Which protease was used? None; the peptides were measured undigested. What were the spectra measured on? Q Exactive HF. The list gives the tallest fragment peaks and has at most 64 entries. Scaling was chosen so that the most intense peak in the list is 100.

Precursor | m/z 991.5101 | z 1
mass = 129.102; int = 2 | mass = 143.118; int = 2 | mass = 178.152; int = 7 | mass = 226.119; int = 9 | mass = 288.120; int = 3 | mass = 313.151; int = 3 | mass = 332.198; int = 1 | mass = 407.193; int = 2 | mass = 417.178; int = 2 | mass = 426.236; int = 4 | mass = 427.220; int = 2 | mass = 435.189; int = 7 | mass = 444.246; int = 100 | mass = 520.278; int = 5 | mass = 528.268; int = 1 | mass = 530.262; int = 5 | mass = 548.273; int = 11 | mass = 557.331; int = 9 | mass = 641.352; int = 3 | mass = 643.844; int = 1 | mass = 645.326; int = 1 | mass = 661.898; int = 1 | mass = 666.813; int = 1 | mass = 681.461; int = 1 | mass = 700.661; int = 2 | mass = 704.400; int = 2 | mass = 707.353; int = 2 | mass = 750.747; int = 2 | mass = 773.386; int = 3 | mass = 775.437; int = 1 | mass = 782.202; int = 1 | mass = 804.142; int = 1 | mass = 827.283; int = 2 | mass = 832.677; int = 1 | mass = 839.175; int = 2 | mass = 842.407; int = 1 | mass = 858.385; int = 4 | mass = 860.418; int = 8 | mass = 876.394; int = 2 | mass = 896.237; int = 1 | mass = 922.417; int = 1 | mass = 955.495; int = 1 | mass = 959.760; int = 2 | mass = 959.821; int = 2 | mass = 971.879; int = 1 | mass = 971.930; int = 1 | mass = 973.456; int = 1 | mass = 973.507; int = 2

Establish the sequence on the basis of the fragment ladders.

Taking the precursor at m/z 991.5101 with its charge of 1+, we get a neutral mass of 990.503 Da.

y series read C-terminus first; origin at water plus a proton (19.018):
y 444.246: +425.228 = a stretch of undetermined residues
y 557.331: +113.085 = L/I
y 704.400: +147.069 = F
y 775.437: +71.037 = A
From the end of the y ladder to the whole peptide (MH+): 216.07 = possibly D + T, or E + S (order not shown)

For the b series, read from the N-terminus and start from a proton (1.007):
b 288.120: +287.113 = possibly T + W (order not shown)
b 435.189: +147.069 = F
b 548.273: +113.084 = L/I
b 645.326: +97.053 = P
b 773.386: +128.060 = Q
b 860.418: +87.032 = S
Final b -> MH+ less water: 113.08 = L/I

From these steps alone: (216.07 Da)AFLPQSL. I and L are not distinguished.

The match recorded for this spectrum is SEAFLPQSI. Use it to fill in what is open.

216.07 Da is SE, whose residues add up to 216.075.
Its calculated mass is 990.502 Da, and the precursor gives 990.503.

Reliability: very strong
Assigned peaks:
  226.119 int. PQ
  288.120 b3
  313.151 int. PQS
  332.198 int. AFL
  407.193 a4
  417.178 b4-H2O
  426.236 y4-H2O
  427.220 y4-NH3
  435.189 b4
  444.246 y4
  520.278 a5
  530.262 b5-H2O
  548.273 b5
  557.331 y5
  645.326 b6
  704.400 y6
  773.386 b7
  775.437 y7
  842.407 b8-H2O
  860.418 b8
  973.507 parent-H2O